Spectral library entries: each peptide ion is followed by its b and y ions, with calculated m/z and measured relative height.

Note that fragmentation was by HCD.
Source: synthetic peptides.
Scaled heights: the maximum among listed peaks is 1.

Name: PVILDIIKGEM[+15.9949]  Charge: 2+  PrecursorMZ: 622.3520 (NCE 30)
166.053 = 0.11 y1
197.128 = 1.00 b2
310.213 = 0.58 b3
352.117 = 0.06 y3
423.297 = 0.10 b4
467.749 = 0.01 y8^2+
480.212 = 0.33 y4
538.324 = 0.18 b5
539.829 = 0.01 b10^2+
593.296 = 0.23 y5
651.408 = 0.07 b6
706.380 = 0.17 y6
764.492 = 0.03 b7
821.407 = 0.46 y7
934.491 = 0.48 y8
1047.575 = 0.34 y9
1078.651 = 0.03 b10
1146.644 = 0.06 y10

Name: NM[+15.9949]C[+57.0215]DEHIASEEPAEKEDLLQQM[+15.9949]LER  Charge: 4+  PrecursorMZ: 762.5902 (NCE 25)
175.119 = 0.09 y1
262.086 = 0.26 b2
304.162 = 0.05 y2
346.673 = 0.04 y5^2+
402.126 = 0.19 b6^2+
410.703 = 0.09 y6^2+
417.246 = 0.08 y3
422.116 = 0.02 b3
458.668 = 0.18 b7^2+
467.245 = 0.06 y7^2+
494.187 = 0.18 b8^2+
537.143 = 0.06 b4
537.703 = 0.08 b9^2+
564.281 = 0.13 y4
572.626 = 0.24 y14^3+
602.224 = 0.12 b10^2+
629.589 = 0.02 b16^3+
666.186 = 0.02 b5
666.745 = 0.39 b11^2+
667.932 = 0.05 b17^3+
687.665 = 0.01 y17^3+
692.340 = 0.33 y5
705.626 = 0.04 b18^3+
709.869 = 0.03 y11^2+
715.272 = 0.03 b12^2+
743.321 = 0.04 b19^3+
749.039 = 0.02 y19^3+
774.390 = 0.02 y12^2+
786.007 = 0.04 b20^3+
794.725 = 0.03 y20^3+
803.245 = 0.13 b6
809.909 = 0.05 y13^2+
815.311 = 0.02 b14^2+
820.398 = 0.34 y6
828.693 = 0.03 b21^3+
837.739 = 0.09 y21^3+
858.435 = 1.00 y14^2+
876.082 = 0.06 y22^3+
877.705 = 0.02 b22^3+
916.329 = 0.04 b7
922.957 = 0.15 y15^2+
929.425 = 0.42 y23^3+
933.482 = 0.09 y7
978.437 = 0.03 y24^3+
987.366 = 0.05 b8
987.478 = 0.06 y16^2+
1001.394 = 0.05 b17^2+
1030.994 = 0.24 y17^2+
1046.566 = 0.05 y8
1057.936 = 0.10 b18^2+
1066.512 = 0.31 y18^2+
1074.398 = 0.02 b9
1114.478 = 0.06 b19^2+
1123.054 = 0.04 y19^2+
1161.593 = 0.03 y9
1178.507 = 0.02 b20^2+
1203.441 = 0.02 b10
1242.536 = 0.01 b21^2+
1290.636 = 0.03 y10
1332.483 = 0.09 b11

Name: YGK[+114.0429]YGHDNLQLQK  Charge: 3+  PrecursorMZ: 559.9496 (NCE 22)
147.113 = 0.22 y1
221.092 = 0.13 b2
275.171 = 0.06 y2
388.255 = 0.06 y3
410.690 = 0.17 b6^2+
463.230 = 0.20 b3
468.204 = 0.17 b7^2+
498.267 = 0.08 y8^2+
516.314 = 0.07 y4
525.225 = 0.07 b8^2+
526.778 = 0.20 y9^2+
581.767 = 0.14 b9^2+
608.309 = 0.57 y10^2+
626.293 = 0.10 b4
629.398 = 0.05 y5
645.797 = 0.24 b10^2+
702.339 = 0.27 b11^2+
729.378 = 0.60 y11^2+
743.441 = 0.13 y6
757.889 = 1.00 y12^2+
766.368 = 0.17 b12^2+
858.468 = 0.17 y7

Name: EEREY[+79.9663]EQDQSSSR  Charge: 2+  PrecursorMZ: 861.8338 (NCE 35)
175.119 = 0.25 y1
259.092 = 0.02 b2
262.151 = 0.12 y2
349.183 = 0.15 y3
415.194 = 0.13 b3
436.215 = 0.19 y4
544.236 = 0.06 b4
564.274 = 1.00 y5
580.201 = 0.02 b8^2+
679.301 = 0.18 y6
732.791 = 0.32 y11^2+
787.266 = 0.03 b5
797.312 = 0.14 y12^2+
807.359 = 0.23 y7
916.308 = 0.06 b6
936.402 = 0.14 y8
1044.367 = 0.07 b7
1159.394 = 0.23 b8
1179.431 = 0.12 y9
1287.453 = 0.02 b9
1308.474 = 0.08 y10

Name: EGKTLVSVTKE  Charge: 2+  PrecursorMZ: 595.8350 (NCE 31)
148.060 = 0.16 y1
276.155 = 1.00 y2
315.166 = 0.15 b3
377.203 = 0.87 y3
416.214 = 0.18 b4
476.271 = 0.26 y4
502.803 = 0.16 y9^2+
522.308 = 0.17 b10^2+
529.298 = 0.26 b5
531.314 = 0.18 y10^2+
563.304 = 0.95 y5
628.366 = 0.29 b6
662.372 = 0.65 y6
715.398 = 0.16 b7
775.456 = 0.49 y7
814.467 = 0.14 b8
876.504 = 0.87 y8
915.515 = 0.24 b9

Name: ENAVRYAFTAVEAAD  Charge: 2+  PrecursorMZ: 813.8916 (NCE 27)
134.045 = 0.08 y1
205.082 = 0.29 y2
244.093 = 0.06 b2
276.119 = 0.18 y3
315.130 = 0.06 b3
405.162 = 0.20 y4
504.230 = 0.06 y5
526.762 = 0.32 b9^2+
562.280 = 1.00 b10^2+
570.299 = 0.07 b5
575.267 = 0.06 y6
611.814 = 0.79 b11^2+
676.336 = 0.85 b12^2+
711.854 = 0.26 b13^2+
733.363 = 0.05 b6
747.373 = 0.04 b14^2+
804.400 = 0.27 b7
951.468 = 0.35 b8
1052.516 = 0.26 b9
1123.553 = 0.81 b10
1213.585 = 0.05 y11
1222.621 = 0.65 b11
1351.664 = 0.30 b12
1383.690 = 0.04 y13
1422.701 = 0.08 b13

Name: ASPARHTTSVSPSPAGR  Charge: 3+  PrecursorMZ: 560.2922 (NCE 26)
159.076 = 0.11 b2
292.661 = 0.31 y6^2+
336.177 = 0.20 y7^2+
361.191 = 0.07 b7^2+
400.230 = 0.17 y4
411.714 = 0.17 b8^2+
455.230 = 0.22 b9^2+
487.262 = 0.11 y5
504.765 = 0.24 b10^2+
530.275 = 0.06 y11^2+
548.281 = 0.69 b11^2+
584.315 = 1.00 y6
596.807 = 0.02 b12^2+
620.326 = 0.06 b6
640.323 = 0.04 b13^2+
671.347 = 0.65 y7
676.855 = 0.02 y13^2+
712.374 = 0.04 y14^2+
721.374 = 0.02 b7
760.900 = 0.59 y15^2+
770.416 = 0.11 y8
804.416 = 0.02 y16^2+
822.422 = 0.04 b8
857.448 = 0.15 y9
909.454 = 0.04 b9
958.495 = 0.06 y10
1008.522 = 0.09 b10
1095.554 = 0.09 b11